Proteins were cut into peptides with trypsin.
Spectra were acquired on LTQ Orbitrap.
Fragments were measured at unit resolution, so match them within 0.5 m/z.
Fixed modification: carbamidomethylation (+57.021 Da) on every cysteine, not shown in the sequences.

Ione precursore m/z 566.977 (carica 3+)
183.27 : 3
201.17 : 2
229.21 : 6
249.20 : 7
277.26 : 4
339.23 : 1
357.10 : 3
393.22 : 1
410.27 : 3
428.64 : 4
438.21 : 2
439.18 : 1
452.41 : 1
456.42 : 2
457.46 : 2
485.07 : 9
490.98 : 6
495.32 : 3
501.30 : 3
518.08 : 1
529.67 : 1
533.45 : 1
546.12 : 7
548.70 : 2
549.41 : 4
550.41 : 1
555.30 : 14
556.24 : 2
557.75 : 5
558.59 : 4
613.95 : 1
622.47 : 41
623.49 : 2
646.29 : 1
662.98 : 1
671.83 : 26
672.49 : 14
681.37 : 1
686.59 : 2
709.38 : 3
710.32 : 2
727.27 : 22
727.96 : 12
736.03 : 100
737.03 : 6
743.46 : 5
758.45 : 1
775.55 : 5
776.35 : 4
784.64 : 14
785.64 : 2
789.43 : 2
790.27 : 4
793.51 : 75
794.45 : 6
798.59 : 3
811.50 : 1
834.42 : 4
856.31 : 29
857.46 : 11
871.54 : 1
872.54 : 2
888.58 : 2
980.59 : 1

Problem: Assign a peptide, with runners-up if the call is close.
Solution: IDQVNQLLELDHQK[Label:13C(6)]
Est. probability: 99%
Other contenders: none

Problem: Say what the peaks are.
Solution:
y6 775.55
y7 888.58
y8++ 501.30
y10++ 622.47
y11++ 671.83
y12++ 736.03
y13++ 793.51
b2 229.21
b3 357.10
y12-H2O+++ 485.07
y13-H2O++ 784.64
a2 201.17
y12-H2O++ or y12-NH3++ 727.27

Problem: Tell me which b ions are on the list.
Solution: b2 and b3.